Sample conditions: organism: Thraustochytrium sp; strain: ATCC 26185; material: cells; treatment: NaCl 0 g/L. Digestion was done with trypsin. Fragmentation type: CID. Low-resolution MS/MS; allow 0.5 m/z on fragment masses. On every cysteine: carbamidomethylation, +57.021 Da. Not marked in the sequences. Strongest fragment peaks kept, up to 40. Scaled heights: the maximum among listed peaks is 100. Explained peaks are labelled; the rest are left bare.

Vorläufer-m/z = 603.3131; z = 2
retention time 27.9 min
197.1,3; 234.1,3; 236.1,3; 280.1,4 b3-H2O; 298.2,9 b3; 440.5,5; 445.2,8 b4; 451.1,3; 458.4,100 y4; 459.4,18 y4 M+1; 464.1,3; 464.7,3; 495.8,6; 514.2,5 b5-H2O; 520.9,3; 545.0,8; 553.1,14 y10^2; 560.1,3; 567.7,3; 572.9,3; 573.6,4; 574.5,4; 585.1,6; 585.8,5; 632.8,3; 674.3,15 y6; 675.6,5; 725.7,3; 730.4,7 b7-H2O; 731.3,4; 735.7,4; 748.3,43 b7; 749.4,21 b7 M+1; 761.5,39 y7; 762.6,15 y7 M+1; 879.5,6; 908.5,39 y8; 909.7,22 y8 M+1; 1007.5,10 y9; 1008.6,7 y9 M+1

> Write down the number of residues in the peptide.
Residues: 11.

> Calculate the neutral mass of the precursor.
Evaluating 2 × (m/z − 1.00728) gives 1204.612 Da.

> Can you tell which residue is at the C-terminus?
Arginine, R.

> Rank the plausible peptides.
TPVFSTDPSVR
Est. probability: 0.99

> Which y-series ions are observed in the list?
y4, y6, y7, y8, y9 and y10.

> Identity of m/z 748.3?
For m/z 748.3, the assignment is b7: the first 7 residues (TPVFSTD), charge 1+.

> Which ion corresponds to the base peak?
The peak at m/z 458.4 is y4: the last 4 residues (PSVR), charge 1+.

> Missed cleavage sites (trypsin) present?
Missed cleavages: none.